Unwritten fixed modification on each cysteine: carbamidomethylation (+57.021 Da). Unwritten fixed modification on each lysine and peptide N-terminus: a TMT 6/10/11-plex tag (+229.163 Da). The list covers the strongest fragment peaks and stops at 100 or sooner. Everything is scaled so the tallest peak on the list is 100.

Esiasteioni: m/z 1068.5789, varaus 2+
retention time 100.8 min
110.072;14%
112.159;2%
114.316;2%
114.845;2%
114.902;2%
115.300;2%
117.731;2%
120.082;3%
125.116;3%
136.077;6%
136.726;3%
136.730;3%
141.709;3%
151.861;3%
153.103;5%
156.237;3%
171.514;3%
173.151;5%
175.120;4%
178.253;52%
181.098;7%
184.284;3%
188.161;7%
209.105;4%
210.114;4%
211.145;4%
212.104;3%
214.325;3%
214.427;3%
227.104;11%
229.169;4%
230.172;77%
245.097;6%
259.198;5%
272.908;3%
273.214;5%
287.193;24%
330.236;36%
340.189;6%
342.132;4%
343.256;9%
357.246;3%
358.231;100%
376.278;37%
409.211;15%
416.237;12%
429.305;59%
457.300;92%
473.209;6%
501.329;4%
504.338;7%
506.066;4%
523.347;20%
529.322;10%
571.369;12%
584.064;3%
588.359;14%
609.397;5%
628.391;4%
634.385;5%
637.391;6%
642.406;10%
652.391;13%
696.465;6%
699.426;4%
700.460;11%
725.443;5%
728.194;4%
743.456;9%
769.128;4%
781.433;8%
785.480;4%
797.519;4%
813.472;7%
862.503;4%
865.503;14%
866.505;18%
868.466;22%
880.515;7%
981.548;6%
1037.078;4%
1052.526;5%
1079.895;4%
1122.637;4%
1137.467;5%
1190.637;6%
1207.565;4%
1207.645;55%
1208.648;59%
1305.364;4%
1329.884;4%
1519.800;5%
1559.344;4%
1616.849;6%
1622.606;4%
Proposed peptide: GAVPM(+15.99)IDPELSEEFK - high, 99%
Formula: C90[13C]8H156N18[15N]2O30S; Backbone bonds with an ion: 10 of 14; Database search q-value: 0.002; Protein match: Pyruvate, phosphate dikinase (Dhaf_4251, B8FUI7); Position in protein: 506-520; Species: Desulfitobacterium hafniense; Precursor neutral mass: 2135.143 Da; Residues whose order the peaks leave open: P4-D7, P8-E9
Peak annotations:
  120.082 immonium F
  227.104 int(PE)
  230.172 intact tag
  245.097 int(PM(+15.99))
  259.198 a1+
  287.193 b1+
  330.236 a2+
  340.189 int(PEL)
  342.132 int(DPE)
  358.231 b2+
  376.278 y1+
  429.305 a3+
  457.300 b3+
  473.209 int(PM(+15.99)ID)
  523.347 y2+
  634.385 y3-H2O+
  637.391 b5-CH4SO+
  652.391 y3+
  781.433 y4+
  865.503 b7-CH4SO+
  868.466 y5+
  981.548 y6+
  1207.645 y8+
  1208.648 y8+ 13C

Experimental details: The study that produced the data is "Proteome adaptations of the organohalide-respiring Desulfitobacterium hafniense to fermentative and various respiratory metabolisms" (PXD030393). The sample was taken from Desulfitobacterium hafniense DCB-2. Conditions of this sample: strain: DCB-2; material: cells; extract: OFF-Gel peptide fraction; fraction: 01. Protein cleavage by trypsin. Precursors were fragmented using HCD; instrument: Orbitrap Fusion Lumos.